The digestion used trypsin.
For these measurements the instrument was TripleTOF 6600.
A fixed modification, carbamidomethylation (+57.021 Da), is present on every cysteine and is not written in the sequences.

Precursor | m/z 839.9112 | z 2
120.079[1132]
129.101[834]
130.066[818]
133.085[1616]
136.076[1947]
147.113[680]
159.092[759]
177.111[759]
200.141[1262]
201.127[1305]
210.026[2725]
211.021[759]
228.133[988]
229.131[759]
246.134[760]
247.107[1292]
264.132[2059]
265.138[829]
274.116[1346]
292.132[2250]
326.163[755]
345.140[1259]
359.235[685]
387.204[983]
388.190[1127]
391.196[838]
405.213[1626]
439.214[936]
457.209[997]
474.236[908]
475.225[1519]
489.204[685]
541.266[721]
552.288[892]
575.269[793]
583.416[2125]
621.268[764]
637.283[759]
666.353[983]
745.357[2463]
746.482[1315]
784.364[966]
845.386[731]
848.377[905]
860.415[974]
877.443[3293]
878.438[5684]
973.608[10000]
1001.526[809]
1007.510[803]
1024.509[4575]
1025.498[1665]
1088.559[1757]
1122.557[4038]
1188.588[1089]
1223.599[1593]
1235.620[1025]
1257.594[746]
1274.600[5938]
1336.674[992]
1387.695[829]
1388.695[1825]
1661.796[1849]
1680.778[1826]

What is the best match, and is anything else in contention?
- QYISYFPNNYLEK, 99%

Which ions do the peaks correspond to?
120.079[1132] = imm. F
129.101[834] = y1-H2O
130.066[818] = n/a
133.085[1616] = n/a
136.076[1947] = imm. Y
147.113[680] = y1
159.092[759] = n/a
177.111[759] = n/a
200.141[1262] = n/a
201.127[1305] = n/a
210.026[2725] = n/a
211.021[759] = n/a
228.133[988] = n/a
229.131[759] = n/a
246.134[760] = n/a
247.107[1292] = n/a
264.132[2059] = a2
265.138[829] = n/a
274.116[1346] = b2-H2O
292.132[2250] = b2
326.163[755] = n/a
345.140[1259] = n/a
359.235[685] = n/a
387.204[983] = b3-H2O
388.190[1127] = b3-NH3
391.196[838] = int(NYL)
405.213[1626] = b3
439.214[936] = n/a
457.209[997] = n/a
474.236[908] = b4-H2O
475.225[1519] = b4-NH3
489.204[685] = n/a
541.266[721] = n/a
552.288[892] = n/a
575.269[793] = n/a
583.416[2125] = n/a
621.268[764] = n/a
637.283[759] = n/a
666.353[983] = y5
745.357[2463] = n/a
746.482[1315] = n/a
784.364[966] = b6-H2O
845.386[731] = n/a
848.377[905] = n/a
860.415[974] = y7-NH3
877.443[3293] = y7
878.438[5684] = n/a
973.608[10000] = n/a
1001.526[809] = n/a
1007.510[803] = n/a
1024.509[4575] = y8
1025.498[1665] = n/a
1088.559[1757] = n/a
1122.557[4038] = n/a
1188.588[1089] = n/a
1223.599[1593] = n/a
1235.620[1025] = n/a
1257.594[746] = y10-NH3
1274.600[5938] = y10
1336.674[992] = n/a
1387.695[829] = y11
1388.695[1825] = n/a
1661.796[1849] = n/a
1680.778[1826] = n/a

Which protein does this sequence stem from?
Acyl-CoA carboxylase subunit beta (BM74_21035, A0A437SF79), residues 239 to 251 (not unique: other genes encoding it, 11).

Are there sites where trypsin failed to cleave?
The peptide contains none.